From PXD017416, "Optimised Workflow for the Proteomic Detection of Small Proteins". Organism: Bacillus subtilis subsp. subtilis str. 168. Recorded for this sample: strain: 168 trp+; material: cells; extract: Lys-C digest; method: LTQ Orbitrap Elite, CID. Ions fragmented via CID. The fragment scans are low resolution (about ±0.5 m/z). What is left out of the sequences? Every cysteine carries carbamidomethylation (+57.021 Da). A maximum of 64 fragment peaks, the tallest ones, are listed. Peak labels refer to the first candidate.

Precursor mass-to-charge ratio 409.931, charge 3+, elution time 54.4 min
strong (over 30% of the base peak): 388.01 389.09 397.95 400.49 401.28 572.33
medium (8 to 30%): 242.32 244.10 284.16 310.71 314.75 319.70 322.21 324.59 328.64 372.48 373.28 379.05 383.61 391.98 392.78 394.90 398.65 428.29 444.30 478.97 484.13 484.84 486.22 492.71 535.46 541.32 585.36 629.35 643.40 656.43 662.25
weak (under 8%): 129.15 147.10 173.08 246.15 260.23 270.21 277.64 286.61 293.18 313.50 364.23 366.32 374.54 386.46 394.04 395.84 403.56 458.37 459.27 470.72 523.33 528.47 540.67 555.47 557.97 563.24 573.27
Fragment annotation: 147.10 is y1, 260.23 is y2, 270.21 is b2, 284.16 is b5-H2O^2, 286.61 is y5^2, 293.18 is b5^2, 319.70 is b6-H2O^2, 322.21 is y6^2, 328.64 is b6^2, 373.28 is y3, 428.29 is b8^2, 444.30 is y4, 484.84 is b9^2, 541.32 is b10^2, 557.97 is y10^2, 572.33 is y5, 573.27 is y5 13C, 585.36 is b5, 643.40 is y6, 656.43 is b6
ID: IRLTTAQALIK
Reliability: very strong
Modified residues: none
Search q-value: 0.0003
Stretches of unproven order: L3-T5